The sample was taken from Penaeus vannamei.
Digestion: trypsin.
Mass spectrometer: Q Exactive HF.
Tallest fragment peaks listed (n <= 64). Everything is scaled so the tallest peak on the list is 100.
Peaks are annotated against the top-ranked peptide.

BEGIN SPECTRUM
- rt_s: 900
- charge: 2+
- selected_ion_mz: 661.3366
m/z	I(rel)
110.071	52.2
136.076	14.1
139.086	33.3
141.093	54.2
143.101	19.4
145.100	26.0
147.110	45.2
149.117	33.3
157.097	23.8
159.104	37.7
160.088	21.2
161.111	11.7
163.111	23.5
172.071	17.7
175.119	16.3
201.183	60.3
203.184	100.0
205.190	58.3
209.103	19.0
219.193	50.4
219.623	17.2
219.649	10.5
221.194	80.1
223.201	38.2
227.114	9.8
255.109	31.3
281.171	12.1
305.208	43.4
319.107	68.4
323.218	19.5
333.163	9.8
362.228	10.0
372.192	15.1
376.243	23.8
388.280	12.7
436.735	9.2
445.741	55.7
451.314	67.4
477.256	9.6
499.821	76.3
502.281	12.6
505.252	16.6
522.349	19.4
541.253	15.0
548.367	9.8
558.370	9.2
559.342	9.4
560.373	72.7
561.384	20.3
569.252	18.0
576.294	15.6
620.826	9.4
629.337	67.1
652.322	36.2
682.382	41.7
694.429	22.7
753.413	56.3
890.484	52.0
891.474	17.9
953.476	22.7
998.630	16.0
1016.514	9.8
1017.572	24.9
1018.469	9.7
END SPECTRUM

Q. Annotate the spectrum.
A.
451.314 → y1 +K(itraq8)
522.349 → y2 +A
682.382 → y3 +C(cam)
753.413 → y4 +A
890.484 → y5 +H
445.741 → y5++
502.281 → y6++ +I
172.071 → b2 +GN
319.107 → b3 +M(ox)
569.252 → b5 +IH
255.109 → b3-CH4SO
505.252 → b5-CH4SO
541.253 → a5
629.337 → prec-CH4SO++
652.322 → prec-H2O++
110.071 → H immonium

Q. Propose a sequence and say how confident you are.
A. GNM(ox)IHAC(cam)AK(itraq8) - 0.99

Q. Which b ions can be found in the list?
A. b2, b3 and b5.